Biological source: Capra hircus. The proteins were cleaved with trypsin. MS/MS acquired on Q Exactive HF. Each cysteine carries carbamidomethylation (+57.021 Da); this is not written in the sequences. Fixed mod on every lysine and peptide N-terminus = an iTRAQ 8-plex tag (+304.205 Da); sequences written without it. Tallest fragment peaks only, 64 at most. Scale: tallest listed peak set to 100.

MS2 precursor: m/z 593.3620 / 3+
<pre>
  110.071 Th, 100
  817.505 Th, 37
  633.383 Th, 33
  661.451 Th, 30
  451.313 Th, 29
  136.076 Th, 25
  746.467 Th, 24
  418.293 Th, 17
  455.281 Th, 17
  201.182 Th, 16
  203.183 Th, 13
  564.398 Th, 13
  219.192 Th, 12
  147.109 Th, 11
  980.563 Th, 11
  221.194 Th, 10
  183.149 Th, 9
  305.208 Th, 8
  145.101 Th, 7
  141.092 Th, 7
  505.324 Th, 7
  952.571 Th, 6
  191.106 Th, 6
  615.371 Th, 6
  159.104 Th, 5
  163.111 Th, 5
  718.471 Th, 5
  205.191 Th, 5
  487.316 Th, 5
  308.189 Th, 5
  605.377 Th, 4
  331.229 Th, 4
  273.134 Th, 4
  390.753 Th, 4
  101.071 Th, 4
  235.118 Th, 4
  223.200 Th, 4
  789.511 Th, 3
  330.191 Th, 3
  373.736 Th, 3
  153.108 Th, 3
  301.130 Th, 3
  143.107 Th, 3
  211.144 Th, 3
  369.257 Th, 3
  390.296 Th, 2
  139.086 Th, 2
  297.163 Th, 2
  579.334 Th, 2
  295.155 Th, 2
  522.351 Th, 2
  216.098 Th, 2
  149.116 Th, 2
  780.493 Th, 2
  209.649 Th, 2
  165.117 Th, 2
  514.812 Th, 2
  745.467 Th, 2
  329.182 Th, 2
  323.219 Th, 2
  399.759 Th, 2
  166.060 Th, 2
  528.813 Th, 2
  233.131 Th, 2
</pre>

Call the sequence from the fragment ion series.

For precursor m/z 593.3620 and charge 3+: neutral mass 1777.064 Da.

Reading the y ions from the C-terminus, with water plus a proton (19.018) as the start:
y1 451.313: +432.295 = K(+304.21)
y2 564.398: +113.085 = L/I
y3 661.451: +97.053 = P
Gap between the last y ion and the whole peptide (MH+): 1116.62 = residues left unassigned

b series | from N-terminus | start H+ (1.007):
b1 418.293: +417.286 = L/I with the terminal +304.21
b2 505.324: +87.031 = S
b3 633.383: +128.059 = Q
b4 746.467: +113.084 = L/I
b5 817.505: +71.038 = A
b6 980.563: +163.058 = Y

Joining the ladders at b 980.563 and y 661.451: 137.06 = H

LSQLAYHPLK is the matched peptide, and its calculated mass is 1777.071 Da. The masses do not tell L from I, so that choice is not read from the ladders.

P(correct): 0.99
Marked peaks: 451.313: y1, 564.398: y2, 661.451: y3, 331.229: y3^2, 399.759: y4^2, 418.293: b1, 505.324: b2, 633.383: b3, 746.467: b4, 817.505: b5, 980.563: b6, 780.493: y4-H2O, 487.316: b2-H2O, 615.371: b3-H2O, 390.296: a1, 718.471: a4, 789.511: a5, 952.571: a6, 183.149: internal PL-CO, 211.144: internal PL, 216.098: internal SQ, 235.118: internal HP, 329.182: internal SQL, 101.071: imm Q, 110.071: imm H, 136.076: imm Y, 305.208: tag ion